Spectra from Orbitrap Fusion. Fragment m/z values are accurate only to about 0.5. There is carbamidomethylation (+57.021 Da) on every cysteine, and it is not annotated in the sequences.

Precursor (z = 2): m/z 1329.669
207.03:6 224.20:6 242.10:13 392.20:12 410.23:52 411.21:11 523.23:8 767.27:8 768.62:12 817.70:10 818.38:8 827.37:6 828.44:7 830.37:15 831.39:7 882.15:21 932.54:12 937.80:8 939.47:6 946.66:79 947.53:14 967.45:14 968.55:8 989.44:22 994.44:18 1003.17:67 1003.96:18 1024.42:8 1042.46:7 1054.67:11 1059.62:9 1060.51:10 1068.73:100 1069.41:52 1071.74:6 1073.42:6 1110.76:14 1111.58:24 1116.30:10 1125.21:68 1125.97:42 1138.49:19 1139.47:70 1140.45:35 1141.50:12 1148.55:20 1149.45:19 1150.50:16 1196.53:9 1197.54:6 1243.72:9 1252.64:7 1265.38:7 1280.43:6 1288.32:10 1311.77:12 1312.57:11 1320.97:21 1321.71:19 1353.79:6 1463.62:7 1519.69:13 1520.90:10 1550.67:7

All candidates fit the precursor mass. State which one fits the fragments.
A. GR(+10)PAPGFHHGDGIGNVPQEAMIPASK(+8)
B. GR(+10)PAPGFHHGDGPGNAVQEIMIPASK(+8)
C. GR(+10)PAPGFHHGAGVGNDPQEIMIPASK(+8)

Option B.

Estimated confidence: 0.99
Assignments:
| m/z | ion |
|---|---|
| 1068.73 | b21++ |
| 946.66 | b19++ |
| 1139.47 | b11 |
| 1125.21 | b22++ or y22-H2O++ |
| 1003.17 | b20++ |
| 410.23 | y4 |
| 1140.45 | b11 isotope |
| 1111.58 | a11 |
| 882.15 | b18++ |
| 830.37 | b8 |
| 967.45 | b9 |
| 1519.69 | y15 |
| 242.10 | y2 |
| 392.20 | b4 |
| 411.21 | y4 isotope |
| 1196.53 | b12 |
| 767.27 | y7 |
| 523.23 | y5 |
| 968.55 | b9 isotope |
| 831.39 | b8 isotope |
| 1252.64 | b25++ |
| 207.03 | b2-NH3 |
| 1197.54 | b12 isotope |
| 939.47 | a9 |